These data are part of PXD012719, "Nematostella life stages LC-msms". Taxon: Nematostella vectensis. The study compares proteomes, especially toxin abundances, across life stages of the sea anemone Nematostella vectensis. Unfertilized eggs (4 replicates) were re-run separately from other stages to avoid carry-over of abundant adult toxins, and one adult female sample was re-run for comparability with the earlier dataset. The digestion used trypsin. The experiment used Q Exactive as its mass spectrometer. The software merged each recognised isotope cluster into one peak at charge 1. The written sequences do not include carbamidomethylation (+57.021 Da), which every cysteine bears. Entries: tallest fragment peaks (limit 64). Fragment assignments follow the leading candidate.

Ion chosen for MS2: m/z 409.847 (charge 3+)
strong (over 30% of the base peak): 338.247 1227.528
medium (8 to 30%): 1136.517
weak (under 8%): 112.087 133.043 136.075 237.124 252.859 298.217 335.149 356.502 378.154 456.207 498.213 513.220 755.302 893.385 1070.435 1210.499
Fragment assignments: 335.149 y2 +CR | 498.213 y3 +Y | 755.302 y5 +PC | 378.154 y5^2 | 456.207 y6^2 +R | 356.502 y7^3 +R | 237.124 b3^2 +CRR | 893.385 b6 +PCY | 133.043 a1 | 1227.528 precursor | 112.087 immonium R-17 | 136.075 immonium Y
Best match: CRRPCYCR
Est. probability: 90%
Other candidates: none found
PTMs: only the fixed ones
Bonds covered: 5 of 7
Source protein: Uncharacterized protein (NEMVEDRAFT_v1g245523, A7SIQ2)
Protein positions: 120-127
Order taken from the database: P4-C5, C7-R8